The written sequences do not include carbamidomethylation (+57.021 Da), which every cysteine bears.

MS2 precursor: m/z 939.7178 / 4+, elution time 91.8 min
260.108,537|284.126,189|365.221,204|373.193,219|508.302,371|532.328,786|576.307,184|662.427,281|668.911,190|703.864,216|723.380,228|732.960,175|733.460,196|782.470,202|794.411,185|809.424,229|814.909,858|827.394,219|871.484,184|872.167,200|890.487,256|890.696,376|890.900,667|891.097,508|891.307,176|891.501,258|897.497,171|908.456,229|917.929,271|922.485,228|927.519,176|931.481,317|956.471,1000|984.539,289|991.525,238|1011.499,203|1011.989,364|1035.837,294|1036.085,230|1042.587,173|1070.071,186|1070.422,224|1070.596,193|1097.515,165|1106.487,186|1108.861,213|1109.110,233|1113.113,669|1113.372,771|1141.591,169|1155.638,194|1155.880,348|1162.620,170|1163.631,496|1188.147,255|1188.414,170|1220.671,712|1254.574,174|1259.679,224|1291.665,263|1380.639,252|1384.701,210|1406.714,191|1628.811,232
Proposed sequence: LNLLQSHPQEVM[Oxidation]YFQPGEPFGSVEDDHIPFLR (fairly confident)
Elemental formula: C171H251N43O51S | Monoisotopic mass: 3754.8090 Da | Precursor mass error: +8.8 ppm | Explained intensity: 25% | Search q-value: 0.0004 | From protein: Glutaminyl-peptide cyclotransferase-like protein (QPCTL, Q9NXS2) | Location: 302-333 | Precursor neutral mass: 3754.842 Da | Residues whose order the peaks leave open: L1-V11, Y13-Q15, P16-E18, P19-F20, G21-D25, H27-I28, P29-R32
Marked peaks:
284.126: internal-PGE
532.328: y4
703.864: b12(2+)
782.470: y6
814.909: y14(2+)
897.497: y7
956.471: y17(2+)
1011.499: y18-18(2+)
1011.989: y18-17(2+)
1259.679: b11
1384.701: y12
1406.714: b12
1628.811: y14

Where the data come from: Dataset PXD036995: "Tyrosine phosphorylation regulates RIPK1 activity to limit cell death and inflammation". Organism: Homo sapiens. The sample: strain: HEK293T; material: cells; genotype: overexpression of Flag-tagged human RIPK1; treatment: anti-Flag pull-down of Flag-RIPK1; extract: anti-Flag immunoprecipitate, in-gel tryptic digest. The protease used was trypsin. Mass spectrometer Orbitrap Fusion, fragmentation HCD.